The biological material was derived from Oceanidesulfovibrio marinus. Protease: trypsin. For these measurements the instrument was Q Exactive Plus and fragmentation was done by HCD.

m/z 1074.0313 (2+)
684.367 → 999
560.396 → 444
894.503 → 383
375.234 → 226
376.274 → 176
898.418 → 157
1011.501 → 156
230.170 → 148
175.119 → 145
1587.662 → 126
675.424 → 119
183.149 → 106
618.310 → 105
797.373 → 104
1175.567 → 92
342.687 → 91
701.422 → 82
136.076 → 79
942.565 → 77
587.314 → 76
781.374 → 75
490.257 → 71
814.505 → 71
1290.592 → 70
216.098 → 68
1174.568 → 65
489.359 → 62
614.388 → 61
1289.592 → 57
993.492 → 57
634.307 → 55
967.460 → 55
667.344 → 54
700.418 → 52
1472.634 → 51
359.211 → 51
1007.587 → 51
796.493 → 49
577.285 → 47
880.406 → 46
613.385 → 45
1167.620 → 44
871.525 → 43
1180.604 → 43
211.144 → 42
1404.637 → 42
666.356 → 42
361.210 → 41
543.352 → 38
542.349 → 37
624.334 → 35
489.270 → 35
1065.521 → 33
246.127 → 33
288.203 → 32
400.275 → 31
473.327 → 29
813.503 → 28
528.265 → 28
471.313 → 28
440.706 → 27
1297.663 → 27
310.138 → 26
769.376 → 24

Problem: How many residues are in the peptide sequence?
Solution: 14 residues in total.

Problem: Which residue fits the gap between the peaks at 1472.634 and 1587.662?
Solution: The two peaks differ by 115.028; this matches asparagine (N) with deamidation, residue mass 115.027.

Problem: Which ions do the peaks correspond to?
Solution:
y1+ +K(tmt): 376.27
y2+ +I: 489.36
y3+ +A: 560.40
y4+ +N(deam): 675.42
y9+: 1180.60
b1+ +(tmt)-M: 361.21
b2+ +Q: 489.27
b3+ +E: 618.31
b4+ +Y: 781.37
b5+ +W: 967.46
b10+: 1472.63
b11+ +N(deam): 1587.66
prec-NH3++: 1065.52
imm(Y): 136.08
tag ion: 230.17

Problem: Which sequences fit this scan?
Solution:
  (tmt)-MQEYWGGFEDN(deam)AIK(tmt)	0.99